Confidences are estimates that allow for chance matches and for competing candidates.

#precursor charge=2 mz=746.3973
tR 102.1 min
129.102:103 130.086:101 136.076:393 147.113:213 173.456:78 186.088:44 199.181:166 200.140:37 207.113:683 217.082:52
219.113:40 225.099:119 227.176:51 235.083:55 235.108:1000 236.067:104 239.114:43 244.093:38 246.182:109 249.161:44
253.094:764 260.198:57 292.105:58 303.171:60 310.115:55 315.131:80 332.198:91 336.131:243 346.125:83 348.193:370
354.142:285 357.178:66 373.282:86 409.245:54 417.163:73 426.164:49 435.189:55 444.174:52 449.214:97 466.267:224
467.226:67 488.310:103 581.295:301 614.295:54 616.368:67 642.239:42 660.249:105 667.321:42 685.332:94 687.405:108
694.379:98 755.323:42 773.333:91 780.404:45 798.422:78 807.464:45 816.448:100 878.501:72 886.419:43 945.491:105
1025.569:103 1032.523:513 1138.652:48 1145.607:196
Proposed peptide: DHTLFALIDGYVK
Posterior probability: 99%
Modifications: none | Calculated monoisotopic mass: 1490.7769 Da | Error: +2.1 ppm | Bond coverage: 11 of 12 | Organism: Fusobacterium nucleatum
Assignments: 129.102 [y1-H2O+], 130.086 [y1-NH3+], 136.076 [Imm-Y], 147.113 [y1+], 199.181 [internal-LI-CO], 219.113 [internal-FA], 225.099 [a2+], 227.176 [internal-LI], 235.083 [b2-H2O+], 239.114 [internal-HT], 246.182 [y2+], 253.094 [b2+], 332.198 [internal-LFA], 336.131 [b3-H2O+], 354.142 [b3+], 409.245 [y3+], 435.189 [internal-DGYV], 449.214 [b4-H2O+], 466.267 [y4+], 467.226 [b4+], 581.295 [y5+], 614.295 [b5+], 667.321 [b6-H2O+], 685.332 [b6+], 694.379 [y6+], 780.404 [b7-H2O+], 798.422 [b7+], 807.464 [y7+], 878.501 [y8+], 1025.569 [y9+], 1138.652 [y10+]

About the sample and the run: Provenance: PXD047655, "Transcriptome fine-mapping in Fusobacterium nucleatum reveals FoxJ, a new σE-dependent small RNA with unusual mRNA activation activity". The sample was obtained from Fusobacterium nucleatum subsp. nucleatum ATCC 23726. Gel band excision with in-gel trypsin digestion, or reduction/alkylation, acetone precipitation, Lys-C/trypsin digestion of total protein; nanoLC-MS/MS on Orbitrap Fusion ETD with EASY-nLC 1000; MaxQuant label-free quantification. Conditions of this sample: strain: ATCC 23726; material: cells; genome: NZ_CP028109.1. Proteins were proteolysed with trypsin. Fragmentation by HCD; spectra measured on Orbitrap Fusion.